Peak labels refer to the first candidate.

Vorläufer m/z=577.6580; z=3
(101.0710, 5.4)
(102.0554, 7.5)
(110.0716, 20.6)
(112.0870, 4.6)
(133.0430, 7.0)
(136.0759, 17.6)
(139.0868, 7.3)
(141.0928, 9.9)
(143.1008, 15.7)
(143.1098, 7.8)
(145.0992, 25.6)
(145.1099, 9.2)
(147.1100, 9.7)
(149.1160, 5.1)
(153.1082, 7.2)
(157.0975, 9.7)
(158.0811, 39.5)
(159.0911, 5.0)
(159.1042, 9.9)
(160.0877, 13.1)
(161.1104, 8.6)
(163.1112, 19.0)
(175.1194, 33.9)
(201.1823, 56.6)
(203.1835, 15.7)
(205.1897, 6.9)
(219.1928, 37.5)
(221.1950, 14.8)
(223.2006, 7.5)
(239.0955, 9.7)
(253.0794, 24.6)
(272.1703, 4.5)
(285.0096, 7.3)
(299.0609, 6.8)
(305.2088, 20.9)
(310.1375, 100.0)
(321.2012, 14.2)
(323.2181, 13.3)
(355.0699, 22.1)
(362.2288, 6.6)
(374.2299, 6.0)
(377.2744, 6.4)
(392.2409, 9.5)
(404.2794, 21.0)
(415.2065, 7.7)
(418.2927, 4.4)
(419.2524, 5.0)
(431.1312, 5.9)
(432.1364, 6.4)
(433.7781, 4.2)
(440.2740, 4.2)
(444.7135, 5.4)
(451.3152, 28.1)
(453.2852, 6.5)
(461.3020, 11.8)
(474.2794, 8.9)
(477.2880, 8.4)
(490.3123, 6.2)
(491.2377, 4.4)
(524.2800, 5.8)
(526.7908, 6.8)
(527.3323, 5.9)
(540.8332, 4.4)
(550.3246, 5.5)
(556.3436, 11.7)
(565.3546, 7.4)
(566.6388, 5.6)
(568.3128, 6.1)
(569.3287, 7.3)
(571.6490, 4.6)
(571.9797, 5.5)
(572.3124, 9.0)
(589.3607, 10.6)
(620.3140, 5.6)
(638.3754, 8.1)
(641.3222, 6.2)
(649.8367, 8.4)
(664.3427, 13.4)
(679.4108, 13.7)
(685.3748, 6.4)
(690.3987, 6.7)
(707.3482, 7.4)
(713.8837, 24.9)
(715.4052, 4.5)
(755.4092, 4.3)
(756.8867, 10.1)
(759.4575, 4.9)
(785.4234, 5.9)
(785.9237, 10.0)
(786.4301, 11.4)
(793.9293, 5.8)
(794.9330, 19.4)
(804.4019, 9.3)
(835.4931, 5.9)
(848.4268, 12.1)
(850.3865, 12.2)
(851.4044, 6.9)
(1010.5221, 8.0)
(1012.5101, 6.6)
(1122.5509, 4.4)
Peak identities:
101.0710	immonium Q
305.2088	tag ion
404.2794	b1
451.3152	y1
461.3020	b2
565.3546	y2
571.6490	precursor-H2O^3
571.9797	precursor-NH3^3
572.3124	precursor-NH3^3+i
589.3607	b3
664.3427	y10^2
679.4108	y3
759.4575	b5
1012.5101	y7-NH3
Sequence: [+304.2054]-VGQLGVGDNNK[+304.2054] + a sodium ion in place of a proton (+21.982 Da) (site open)
How sure: low, 40%
Alternatives: other [low, 60%]

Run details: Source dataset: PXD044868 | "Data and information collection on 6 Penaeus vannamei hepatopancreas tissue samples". Organism: Penaeus vannamei. Conditions of this sample: material: hepatopancreas; treatment: white spot syndrome virus infection; time: 12 h post infection. The peptides result from digestion with trypsin. The instrument was Q Exactive HF.